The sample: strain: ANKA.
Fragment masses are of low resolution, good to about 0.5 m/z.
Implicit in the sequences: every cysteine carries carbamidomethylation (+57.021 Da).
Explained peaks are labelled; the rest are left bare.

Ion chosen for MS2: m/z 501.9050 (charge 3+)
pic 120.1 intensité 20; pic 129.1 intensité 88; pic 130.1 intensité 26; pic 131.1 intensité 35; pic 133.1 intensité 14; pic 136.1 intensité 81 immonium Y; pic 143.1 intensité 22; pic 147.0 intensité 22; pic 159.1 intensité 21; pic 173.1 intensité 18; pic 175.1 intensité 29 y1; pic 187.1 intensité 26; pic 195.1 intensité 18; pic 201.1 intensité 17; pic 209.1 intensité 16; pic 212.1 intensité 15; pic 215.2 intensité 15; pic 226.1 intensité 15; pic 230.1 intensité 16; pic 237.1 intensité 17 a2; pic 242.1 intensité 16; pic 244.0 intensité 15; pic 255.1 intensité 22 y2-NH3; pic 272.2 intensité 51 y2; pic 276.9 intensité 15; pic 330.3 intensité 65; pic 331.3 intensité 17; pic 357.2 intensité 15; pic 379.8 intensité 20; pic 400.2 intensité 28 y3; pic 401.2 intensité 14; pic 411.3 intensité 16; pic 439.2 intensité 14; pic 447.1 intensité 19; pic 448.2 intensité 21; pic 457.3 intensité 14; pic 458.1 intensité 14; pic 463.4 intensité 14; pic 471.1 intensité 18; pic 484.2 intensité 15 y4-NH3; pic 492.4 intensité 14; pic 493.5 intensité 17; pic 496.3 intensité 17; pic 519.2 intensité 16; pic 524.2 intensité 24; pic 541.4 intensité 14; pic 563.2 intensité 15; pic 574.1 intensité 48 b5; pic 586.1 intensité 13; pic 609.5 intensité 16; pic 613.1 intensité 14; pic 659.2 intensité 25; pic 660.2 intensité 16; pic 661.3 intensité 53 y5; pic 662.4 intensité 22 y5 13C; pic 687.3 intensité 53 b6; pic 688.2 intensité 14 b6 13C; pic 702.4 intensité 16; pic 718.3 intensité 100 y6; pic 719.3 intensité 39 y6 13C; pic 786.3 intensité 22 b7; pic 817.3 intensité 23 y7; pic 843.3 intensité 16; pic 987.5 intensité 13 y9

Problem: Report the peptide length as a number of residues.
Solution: Peptide length = 13 residues.

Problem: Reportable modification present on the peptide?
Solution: No, none.

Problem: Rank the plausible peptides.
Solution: YTDHGIVGCTQPR (99%)

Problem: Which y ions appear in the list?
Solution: y1, y2, y3, y5, y6, y7 and y9.

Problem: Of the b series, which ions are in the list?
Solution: b5, b6 and b7.